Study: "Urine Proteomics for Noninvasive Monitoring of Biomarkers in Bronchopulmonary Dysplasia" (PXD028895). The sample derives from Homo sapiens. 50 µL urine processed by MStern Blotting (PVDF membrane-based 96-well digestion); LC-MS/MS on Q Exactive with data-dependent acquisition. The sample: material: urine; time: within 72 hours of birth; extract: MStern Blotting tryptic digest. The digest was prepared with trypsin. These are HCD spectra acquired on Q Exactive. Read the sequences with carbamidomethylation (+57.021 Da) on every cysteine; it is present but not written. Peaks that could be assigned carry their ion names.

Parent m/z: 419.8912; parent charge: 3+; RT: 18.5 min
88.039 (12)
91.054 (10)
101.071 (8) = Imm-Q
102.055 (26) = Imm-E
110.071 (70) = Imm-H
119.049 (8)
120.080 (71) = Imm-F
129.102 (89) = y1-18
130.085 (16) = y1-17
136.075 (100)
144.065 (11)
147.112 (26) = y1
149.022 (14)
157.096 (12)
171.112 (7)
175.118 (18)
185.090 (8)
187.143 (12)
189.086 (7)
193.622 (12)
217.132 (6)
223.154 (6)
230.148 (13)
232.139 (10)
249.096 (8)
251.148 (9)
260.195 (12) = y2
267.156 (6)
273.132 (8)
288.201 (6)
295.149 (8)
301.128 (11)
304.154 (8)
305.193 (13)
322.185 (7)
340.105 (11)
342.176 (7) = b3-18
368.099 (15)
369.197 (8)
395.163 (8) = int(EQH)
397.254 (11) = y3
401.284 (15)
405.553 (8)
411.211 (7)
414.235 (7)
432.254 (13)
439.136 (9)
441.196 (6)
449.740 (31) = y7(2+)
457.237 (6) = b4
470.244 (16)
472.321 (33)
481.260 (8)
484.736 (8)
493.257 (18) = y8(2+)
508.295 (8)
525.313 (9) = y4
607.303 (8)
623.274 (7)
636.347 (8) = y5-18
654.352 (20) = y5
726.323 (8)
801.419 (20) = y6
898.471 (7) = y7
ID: [Carbamyl]-TKSPFEQHIK
Confidence: 0.80
Runners-up: TK[Carbamyl]SPFEQHIK, 0.05; other, 0.15
Localization is not certain.
Taxon: Homo sapiens
Precursor neutral mass: 1256.652 Da